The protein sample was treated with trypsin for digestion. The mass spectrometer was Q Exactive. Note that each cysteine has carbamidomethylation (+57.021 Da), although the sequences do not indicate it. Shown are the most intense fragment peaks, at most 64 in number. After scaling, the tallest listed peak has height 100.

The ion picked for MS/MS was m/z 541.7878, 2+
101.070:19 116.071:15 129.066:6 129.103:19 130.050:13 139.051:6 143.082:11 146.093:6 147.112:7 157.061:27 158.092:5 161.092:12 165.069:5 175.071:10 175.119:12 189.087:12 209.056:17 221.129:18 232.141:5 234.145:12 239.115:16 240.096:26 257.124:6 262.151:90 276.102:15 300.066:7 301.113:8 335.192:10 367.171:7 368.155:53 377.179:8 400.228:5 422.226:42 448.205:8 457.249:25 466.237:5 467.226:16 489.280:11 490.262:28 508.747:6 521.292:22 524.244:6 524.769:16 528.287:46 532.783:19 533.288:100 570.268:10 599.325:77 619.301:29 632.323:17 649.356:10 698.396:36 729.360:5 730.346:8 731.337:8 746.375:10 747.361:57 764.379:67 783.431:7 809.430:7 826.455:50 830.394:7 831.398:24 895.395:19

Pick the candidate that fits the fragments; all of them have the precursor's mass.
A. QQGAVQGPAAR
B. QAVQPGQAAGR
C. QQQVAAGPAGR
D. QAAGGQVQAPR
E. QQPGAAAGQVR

Candidate C. The counts of b and y ions that match are 5 for A, 2 for B, 9 for C, 2 for D and 3 for E.

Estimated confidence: 99%
Labelled peaks: 599.325: y7, 368.155: b3-NH3, 826.455: y9, 528.287: y6, 698.396: y8, 240.096: b2-NH3, 457.249: y5, 532.783: precursor-H2O 2+, 101.070: a1, 467.226: b4-NH3, 239.115: b2-H2O, 175.119: y1, 367.171: b3-H2O, 809.430: y9-NH3, 257.124: b2, 400.228: y4, 232.141: y2, 466.237: b4-H2O, 158.092: y1-NH3